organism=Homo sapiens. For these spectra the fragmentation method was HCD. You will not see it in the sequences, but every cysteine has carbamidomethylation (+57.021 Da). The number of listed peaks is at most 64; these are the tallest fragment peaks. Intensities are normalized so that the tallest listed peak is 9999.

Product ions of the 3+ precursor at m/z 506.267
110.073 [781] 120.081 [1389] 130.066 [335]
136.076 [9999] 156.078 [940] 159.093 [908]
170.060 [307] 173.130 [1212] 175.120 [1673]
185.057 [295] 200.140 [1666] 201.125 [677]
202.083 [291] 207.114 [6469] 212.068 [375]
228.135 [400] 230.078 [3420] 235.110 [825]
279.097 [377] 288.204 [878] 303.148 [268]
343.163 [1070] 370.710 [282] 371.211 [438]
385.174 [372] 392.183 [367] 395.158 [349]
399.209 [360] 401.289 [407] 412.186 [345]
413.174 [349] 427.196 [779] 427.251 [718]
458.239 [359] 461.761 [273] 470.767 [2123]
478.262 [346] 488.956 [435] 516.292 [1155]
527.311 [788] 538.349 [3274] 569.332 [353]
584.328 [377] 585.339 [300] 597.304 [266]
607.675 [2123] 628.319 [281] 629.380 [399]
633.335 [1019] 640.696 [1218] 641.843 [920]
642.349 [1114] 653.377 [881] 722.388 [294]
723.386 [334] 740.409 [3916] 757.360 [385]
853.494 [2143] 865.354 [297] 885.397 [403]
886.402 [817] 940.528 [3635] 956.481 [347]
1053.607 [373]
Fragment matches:
- 110.073: Imm-H
- 136.076: Imm-Y
- 173.130: LS-CO internal
- 175.120: y_1
- 200.140: NL-CO internal
- 201.125: LS internal
- 202.083: DN-CO internal
- 207.114: a_2
- 228.135: NL internal
- 230.078: DN internal
- 235.110: b_2
- 279.097: YD internal
- 288.204: y_2
- 343.163: DNL internal
- 370.710: y_6²⁺
- 401.289: y_3
- 427.251: y_7²⁺
- 461.761: y_8-H2O²⁺
- 470.767: y_8²⁺
- 527.311: y_9²⁺
- 538.349: y_4
- 584.328: y_10²⁺
- 633.335: y_11-NH3²⁺
- 641.843: y_11²⁺
- 642.349: y_11²⁺ isotope
- 653.377: y_5
- 723.386: y_12²⁺
- 740.409: y_6
- 853.494: y_7
- 940.528: y_8
- 1053.607: y_9
Candidate: AYDNLSLSDHLLR (confident)
Mods: none
Molecular formula: C66H105N19O22
Bonds covered: 12 of 12
Protein's organism: Homo sapiens
Observed mass: 1515.779 Da
Residues whose order the peaks leave open: none